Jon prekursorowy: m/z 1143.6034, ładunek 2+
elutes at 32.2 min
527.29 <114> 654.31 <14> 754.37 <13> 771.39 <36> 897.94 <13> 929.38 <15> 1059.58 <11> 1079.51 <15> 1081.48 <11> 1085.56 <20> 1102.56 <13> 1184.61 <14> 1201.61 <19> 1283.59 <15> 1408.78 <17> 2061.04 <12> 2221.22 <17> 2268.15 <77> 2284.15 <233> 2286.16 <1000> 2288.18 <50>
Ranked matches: {"LIDESNVSQVVVM[Oxidation]DTIPADPK": "toss-up, 60%", "another sequence or form": "toss-up, 40%"}
Peaks accounted for: 2286.16 prec+, 527.29 y5+, 771.39 b7+, 1085.56 b10+, 1201.61 y11+, 654.31 b6-H2O+, 1184.61 b11+, 1102.56 y10+, 754.37 b7-NH3+

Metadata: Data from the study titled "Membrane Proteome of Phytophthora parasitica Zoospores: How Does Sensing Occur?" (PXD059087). In terms of species, the sample is from Phytophthora nicotianae. Recorded for this sample: material: zoospore flagella membrane fraction; time: zoospore stage; medium: V8 liquid medium, then 2% water agar for 7 days, zoospores released in water; extract: membrane-enriched (Mem-PER), SDS-PAGE gel band in-gel tryptic digest. Proteolysis was carried out with trypsin. Note that the instrument was timsTOF Pro.